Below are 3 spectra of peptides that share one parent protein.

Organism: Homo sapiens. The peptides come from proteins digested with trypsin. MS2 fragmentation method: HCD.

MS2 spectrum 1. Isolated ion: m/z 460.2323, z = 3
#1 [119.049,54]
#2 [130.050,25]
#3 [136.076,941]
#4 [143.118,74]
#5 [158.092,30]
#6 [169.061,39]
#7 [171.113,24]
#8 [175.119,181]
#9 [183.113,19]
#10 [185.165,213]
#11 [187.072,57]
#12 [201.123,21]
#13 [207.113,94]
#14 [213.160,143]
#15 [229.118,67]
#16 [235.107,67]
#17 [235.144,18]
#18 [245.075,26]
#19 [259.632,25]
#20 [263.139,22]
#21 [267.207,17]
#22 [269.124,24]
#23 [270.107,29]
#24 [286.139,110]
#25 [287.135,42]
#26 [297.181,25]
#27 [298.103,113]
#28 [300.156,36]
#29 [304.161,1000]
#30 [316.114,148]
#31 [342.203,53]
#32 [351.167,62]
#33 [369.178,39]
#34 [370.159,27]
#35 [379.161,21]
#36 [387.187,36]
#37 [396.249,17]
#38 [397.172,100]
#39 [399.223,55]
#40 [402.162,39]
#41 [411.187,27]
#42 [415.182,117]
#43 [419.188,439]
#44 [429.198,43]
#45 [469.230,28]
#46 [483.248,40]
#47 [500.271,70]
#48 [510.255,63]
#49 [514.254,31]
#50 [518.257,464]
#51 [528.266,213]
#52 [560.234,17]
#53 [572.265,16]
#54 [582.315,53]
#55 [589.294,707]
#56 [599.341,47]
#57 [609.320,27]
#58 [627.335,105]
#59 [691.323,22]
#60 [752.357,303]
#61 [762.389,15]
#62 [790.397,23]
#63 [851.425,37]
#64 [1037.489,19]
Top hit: LVEGEVYAVDER (near certain)
Matched peaks: 136.08 = imm. Y, 143.12 = int AV-CO, 158.09 = y1-NH3, 169.06 = int EG-H2O, 171.11 = int AV, 175.12 = y1, 185.17 = a2, 187.07 = int EG, 201.12 = int VE-CO, 207.11 = int YA-CO, 213.16 = b2, 229.12 = int VE, 235.11 = int YA, 235.14 = int VY-CO, 245.08 = int DE, 259.63 = y4++, 263.14 = int VY, 286.14 = int VEG, 287.14 = y2-NH3, 298.10 = int EGE-H2O, 304.16 = y2, 316.11 = int EGE, 342.20 = b3, 399.22 = b4, 402.16 = y3-NH3, 415.18 = int VEGE, 419.19 = y3, 500.27 = a5, 510.26 = b5-H2O, 518.26 = y4, 528.27 = b5, 572.27 = y5-NH3, 589.29 = y5, 599.34 = a6, 609.32 = b6-H2O, 627.34 = b6, 752.36 = y6, 790.40 = b7, 851.43 = y7, 1037.49 = y9

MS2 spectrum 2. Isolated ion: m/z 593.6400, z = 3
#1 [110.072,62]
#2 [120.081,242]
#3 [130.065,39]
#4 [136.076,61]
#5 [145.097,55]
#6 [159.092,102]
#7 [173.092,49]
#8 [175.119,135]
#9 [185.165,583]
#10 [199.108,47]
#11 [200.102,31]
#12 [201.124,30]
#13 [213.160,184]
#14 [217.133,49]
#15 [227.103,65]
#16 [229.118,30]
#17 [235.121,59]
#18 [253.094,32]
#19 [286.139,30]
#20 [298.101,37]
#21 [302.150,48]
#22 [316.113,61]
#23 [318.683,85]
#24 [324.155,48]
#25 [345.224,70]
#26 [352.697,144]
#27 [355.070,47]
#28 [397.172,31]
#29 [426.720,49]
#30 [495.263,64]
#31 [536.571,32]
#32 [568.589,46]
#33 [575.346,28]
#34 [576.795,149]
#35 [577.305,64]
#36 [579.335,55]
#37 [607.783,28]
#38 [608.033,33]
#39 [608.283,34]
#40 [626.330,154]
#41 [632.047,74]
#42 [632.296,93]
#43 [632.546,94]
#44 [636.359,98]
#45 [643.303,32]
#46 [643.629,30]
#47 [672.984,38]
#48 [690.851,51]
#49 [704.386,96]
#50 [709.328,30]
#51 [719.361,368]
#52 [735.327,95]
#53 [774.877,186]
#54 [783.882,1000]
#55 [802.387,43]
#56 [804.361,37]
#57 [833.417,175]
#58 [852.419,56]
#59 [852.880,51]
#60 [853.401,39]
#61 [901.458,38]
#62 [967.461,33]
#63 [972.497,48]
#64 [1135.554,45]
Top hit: LVEGEVYAVDERMLR (near certain)
Matched peaks: 136.08 = imm. Y, 175.12 = y1, 185.17 = a2, 201.12 = int VE-CO, 213.16 = b2, 229.12 = int VE, 286.14 = int VEG, 298.10 = int EGE-H2O, 316.11 = int EGE, 352.70 = y5++, 495.26 = y8++, 575.35 = y4, 576.80 = y9++, 626.33 = y10++, 690.85 = y11++, 704.39 = y5, 719.36 = y12++, 774.88 = y13-H2O++, 783.88 = y13++, 802.39 = y6-NH3, 833.42 = y14++, 901.46 = y7-NH3, 972.50 = y8-NH3, 1135.55 = y9-NH3

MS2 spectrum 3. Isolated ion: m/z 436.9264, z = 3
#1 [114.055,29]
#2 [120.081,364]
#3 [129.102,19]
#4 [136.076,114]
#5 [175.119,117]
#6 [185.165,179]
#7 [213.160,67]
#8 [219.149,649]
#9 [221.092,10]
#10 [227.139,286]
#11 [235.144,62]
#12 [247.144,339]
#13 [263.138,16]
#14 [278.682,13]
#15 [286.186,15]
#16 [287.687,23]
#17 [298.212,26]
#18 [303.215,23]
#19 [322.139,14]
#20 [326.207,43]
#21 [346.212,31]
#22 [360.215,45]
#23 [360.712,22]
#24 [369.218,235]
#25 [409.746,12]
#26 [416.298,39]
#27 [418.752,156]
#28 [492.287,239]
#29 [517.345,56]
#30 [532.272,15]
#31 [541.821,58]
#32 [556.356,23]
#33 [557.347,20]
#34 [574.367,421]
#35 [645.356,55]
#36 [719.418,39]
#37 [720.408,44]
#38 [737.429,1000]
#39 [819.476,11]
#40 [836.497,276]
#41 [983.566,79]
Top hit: [+42.0106]-ALVFVYGTLKR (near certain)
Matched peaks: 114.06 = b1, 120.08 = imm. F, 136.08 = imm. Y, 175.12 = y1, 185.17 = int LV-CO, 213.16 = int LV, 219.15 = int VF-CO, 221.09 = int YG, 227.14 = b2, 235.14 = int VY-CO, 247.14 = int VF, 263.14 = int VY, 278.68 = y5-H2O++, 286.19 = y2-NH3, 287.69 = y5++, 298.21 = a3, 303.22 = y2, 322.14 = int YGT, 326.21 = b3, 346.21 = int VFV, 360.22 = y6-H2O++, 369.22 = y6++, 409.75 = y7-H2O++, 416.30 = y3, 418.75 = y7++, 492.29 = y8++, 517.35 = y4, 541.82 = y9++, 556.36 = y5-H2O, 574.37 = y5, 719.42 = y6-H2O, 720.41 = y6-NH3, 737.43 = y6, 819.48 = y7-NH3, 836.50 = y7, 983.57 = y8

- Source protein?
  Gamma-glutamylaminecyclotransferase (GGACT, Q9BVM4).

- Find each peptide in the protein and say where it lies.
  ALVFVYGTLKR (2-12), LVEGEVYAVDER (62-73), LVEGEVYAVDERMLR (62-76).

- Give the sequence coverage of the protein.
  The covered part amounts to 26 of 153 residues (17%).